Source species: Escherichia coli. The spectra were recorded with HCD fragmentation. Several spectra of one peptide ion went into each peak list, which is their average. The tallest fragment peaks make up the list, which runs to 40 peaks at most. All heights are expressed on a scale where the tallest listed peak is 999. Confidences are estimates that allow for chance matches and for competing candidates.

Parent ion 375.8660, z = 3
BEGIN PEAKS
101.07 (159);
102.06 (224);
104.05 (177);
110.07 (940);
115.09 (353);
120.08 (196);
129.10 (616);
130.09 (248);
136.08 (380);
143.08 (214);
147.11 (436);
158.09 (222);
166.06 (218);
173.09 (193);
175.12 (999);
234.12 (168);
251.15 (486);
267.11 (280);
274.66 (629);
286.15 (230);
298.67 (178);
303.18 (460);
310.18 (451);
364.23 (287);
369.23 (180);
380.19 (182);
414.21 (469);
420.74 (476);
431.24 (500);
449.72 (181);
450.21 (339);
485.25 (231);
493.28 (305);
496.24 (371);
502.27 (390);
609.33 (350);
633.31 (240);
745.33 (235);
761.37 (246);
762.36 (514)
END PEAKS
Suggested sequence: LLHEMAQQR (prob. 99%)
Calculated monoisotopic mass: 1124.5761 Da
Share of listed intensity explained: 56%
Residues the ladder does not order: none
Labelled peaks: y1 at 175.12, y2 at 303.18, y3 at 431.24, y4 at 502.27, y5 at 633.31, y6 at 762.36, y7^2 at 450.21, b3 at 364.23, b4 at 493.28, y1-17 at 158.09, y2-17 at 286.15, y3-17 at 414.21, y4-17 at 485.25, y6-17 at 745.33, int. LH at 251.15, int. HE at 267.11, int. LHE at 380.19, Imm-Q at 101.07, Imm-E at 102.06, Imm-M at 104.05, Imm-H at 110.07